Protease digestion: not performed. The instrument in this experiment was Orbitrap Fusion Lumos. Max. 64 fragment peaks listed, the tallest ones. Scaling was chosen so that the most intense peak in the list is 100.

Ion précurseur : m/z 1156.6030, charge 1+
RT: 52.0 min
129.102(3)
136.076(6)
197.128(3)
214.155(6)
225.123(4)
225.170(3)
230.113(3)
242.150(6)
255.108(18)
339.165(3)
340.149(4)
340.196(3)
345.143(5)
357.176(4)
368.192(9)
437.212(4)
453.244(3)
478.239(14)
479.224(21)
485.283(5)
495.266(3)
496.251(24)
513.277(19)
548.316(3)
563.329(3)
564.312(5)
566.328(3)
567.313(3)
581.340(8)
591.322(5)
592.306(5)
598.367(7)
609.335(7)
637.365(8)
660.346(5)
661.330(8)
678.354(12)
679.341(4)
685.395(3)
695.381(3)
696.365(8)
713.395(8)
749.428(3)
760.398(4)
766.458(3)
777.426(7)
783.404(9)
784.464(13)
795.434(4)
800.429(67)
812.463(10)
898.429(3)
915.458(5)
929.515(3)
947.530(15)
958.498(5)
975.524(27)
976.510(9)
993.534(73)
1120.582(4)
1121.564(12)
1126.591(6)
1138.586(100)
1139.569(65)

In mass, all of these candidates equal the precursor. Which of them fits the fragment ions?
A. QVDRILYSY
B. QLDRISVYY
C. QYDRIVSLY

B
b and y ions matched in the spectrum: 1 for A, 9 for B and 1 for C.

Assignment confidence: near certain
Labelled peaks:
136.076,immonium Y
214.155,a2
242.150,b2
345.143,y2
357.176,b3
485.283,a4
495.266,b4-H2O
496.251,b4-NH3
513.277,b4
609.335,b5-NH3
685.395,a6
695.381,b6-H2O
696.365,b6-NH3
713.395,b6
783.404,y6-NH3
784.464,a7
795.434,b7-NH3
800.429,y6
812.463,b7
898.429,y7-NH3
915.458,y7
947.530,a8
958.498,b8-NH3
975.524,b8
1138.586,precursor-H2O
1139.569,precursor-NH3